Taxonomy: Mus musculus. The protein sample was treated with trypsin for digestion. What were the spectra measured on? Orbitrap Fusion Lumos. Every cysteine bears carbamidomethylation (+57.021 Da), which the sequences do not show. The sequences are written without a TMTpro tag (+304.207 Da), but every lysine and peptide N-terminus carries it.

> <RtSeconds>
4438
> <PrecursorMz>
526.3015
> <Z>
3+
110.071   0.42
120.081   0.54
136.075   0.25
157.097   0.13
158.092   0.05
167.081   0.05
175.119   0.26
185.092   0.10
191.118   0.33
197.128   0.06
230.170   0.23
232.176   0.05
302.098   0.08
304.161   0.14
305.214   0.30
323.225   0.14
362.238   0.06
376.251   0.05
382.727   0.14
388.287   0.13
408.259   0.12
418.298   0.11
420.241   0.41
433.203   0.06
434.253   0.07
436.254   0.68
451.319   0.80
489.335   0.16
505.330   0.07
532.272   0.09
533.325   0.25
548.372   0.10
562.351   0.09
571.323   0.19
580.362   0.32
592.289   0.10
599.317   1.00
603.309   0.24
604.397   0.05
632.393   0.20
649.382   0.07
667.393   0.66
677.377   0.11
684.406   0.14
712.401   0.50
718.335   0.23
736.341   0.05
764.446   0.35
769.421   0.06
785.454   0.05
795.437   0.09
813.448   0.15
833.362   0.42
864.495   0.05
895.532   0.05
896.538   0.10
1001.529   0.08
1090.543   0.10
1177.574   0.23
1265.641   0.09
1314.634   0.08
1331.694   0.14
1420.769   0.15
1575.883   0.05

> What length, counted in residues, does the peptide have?
The peptide has 8 residues.

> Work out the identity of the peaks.
m/z 136.075: Imm-Y
m/z 157.097: int. PS-28
m/z 167.081: int. PS-18
m/z 185.092: int. PS
m/z 305.214: cleaved tag
m/z 382.727: y4^2+
m/z 408.259: a1
m/z 436.254: b1
m/z 451.319: y1
m/z 562.351: y2-18
m/z 571.323: y7^2+
m/z 580.362: y2
m/z 599.317: b2
m/z 649.382: y3-18
m/z 667.393: y3
m/z 684.406: a3
m/z 712.401: b3
m/z 764.446: y4
m/z 785.454: a4
m/z 795.437: b4-18
m/z 813.448: b4

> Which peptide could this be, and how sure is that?
MYLTPSEK [firm, 99%]

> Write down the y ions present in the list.
y1, y2, y3, y4 and y7.

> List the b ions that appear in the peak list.
b1, b2, b3 and b4.